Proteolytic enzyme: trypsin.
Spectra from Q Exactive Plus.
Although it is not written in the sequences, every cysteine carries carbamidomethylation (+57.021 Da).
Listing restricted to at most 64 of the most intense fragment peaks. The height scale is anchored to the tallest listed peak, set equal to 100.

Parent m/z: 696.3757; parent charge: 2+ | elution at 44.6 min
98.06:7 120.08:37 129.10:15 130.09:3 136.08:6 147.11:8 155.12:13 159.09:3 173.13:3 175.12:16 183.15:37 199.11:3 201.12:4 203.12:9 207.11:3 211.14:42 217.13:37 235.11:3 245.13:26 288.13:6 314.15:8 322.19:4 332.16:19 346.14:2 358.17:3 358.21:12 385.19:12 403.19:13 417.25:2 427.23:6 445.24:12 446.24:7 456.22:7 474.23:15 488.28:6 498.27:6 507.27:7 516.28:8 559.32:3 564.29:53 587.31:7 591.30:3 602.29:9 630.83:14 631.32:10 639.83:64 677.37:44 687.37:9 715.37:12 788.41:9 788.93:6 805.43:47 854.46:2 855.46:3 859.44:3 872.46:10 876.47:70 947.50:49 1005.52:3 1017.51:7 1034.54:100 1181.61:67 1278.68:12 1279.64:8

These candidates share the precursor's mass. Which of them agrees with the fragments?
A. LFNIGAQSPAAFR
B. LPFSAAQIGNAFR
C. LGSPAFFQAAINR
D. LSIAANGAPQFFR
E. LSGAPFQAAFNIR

B: LPFSAAQIGNAFR.

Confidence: confident, 99%
Fragment matches:
1034.54 y10
876.47 y8
1181.61 y11
639.83 y12²⁺
564.29 y5
947.50 y9
805.43 y7
677.37 y6
211.14 b2
120.08 Imm-F
183.15 a2
217.13 int(PF-CO)
245.13 int(PF)
332.16 int(PFS)
175.12 y1
474.23 int(PFSAA)
630.83 y12-H2O²⁺
403.19 int(PFSA)
715.37 b7
445.24 b4
358.21 b3
631.32 y12-NH3²⁺
602.29 int(PFSAAQ)
687.37 p-H2O²⁺
788.41 y7-NH3
314.15 int(PFS-H2O)
516.28 b5
507.27 y4
587.31 b6
1017.51 y10-NH3
498.27 b5-H2O
427.23 b4-H2O
488.28 a5
322.19 y2
235.11 int(FS)
559.32 a6
358.17 int(SAAQ)
859.44 y8-NH3
207.11 int(FS-CO)
591.30 y11²⁺
417.25 a4